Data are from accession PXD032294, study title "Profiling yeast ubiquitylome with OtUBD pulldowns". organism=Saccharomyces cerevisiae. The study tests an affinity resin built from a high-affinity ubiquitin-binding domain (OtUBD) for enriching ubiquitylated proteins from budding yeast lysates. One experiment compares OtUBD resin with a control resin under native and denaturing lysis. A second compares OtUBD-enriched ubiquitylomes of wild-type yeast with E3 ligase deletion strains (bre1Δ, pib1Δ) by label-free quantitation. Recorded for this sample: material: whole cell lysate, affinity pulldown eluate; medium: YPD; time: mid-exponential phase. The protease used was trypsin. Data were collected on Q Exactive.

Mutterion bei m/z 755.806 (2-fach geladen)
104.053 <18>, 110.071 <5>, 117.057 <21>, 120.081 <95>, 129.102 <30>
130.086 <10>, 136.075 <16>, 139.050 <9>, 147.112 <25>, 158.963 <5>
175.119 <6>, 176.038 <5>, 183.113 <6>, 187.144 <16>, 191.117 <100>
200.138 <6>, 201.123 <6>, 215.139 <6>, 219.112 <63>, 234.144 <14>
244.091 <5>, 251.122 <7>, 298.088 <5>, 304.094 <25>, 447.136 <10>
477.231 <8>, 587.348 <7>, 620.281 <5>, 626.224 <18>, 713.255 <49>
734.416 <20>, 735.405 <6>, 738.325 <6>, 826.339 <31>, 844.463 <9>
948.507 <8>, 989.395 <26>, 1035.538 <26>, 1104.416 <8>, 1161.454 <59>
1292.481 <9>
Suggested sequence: AFMGDYLSC(mmts)NESK - firm, 99%
Molecular formula: C63H95N15O22S3
Explained intensity: 77%
Bond coverage: 10 of 12
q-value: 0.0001
Precursor neutral mass: 1509.597 Da
Residues whose order the peaks leave open: A1-F2, N10-E11
Assigned peaks: Imm-M at 104.053 | Imm-F at 120.081 | y1-H2O at 129.102 | y1-NH3 at 130.086 | Imm-Y at 136.075 | y1 at 147.112 | int(LS-H2O) at 183.113 | a2 at 191.117 | int(LS) at 201.123 | b2 at 219.112 | y2 at 234.144 | int(NE) at 244.091 | int(MGD) at 304.094 | y4 at 477.231 | y5 at 626.224 | y6 at 713.255 | y7 at 826.339 | y8 at 989.395 | y9 at 1104.416 | y10 at 1161.454 | y11 at 1292.481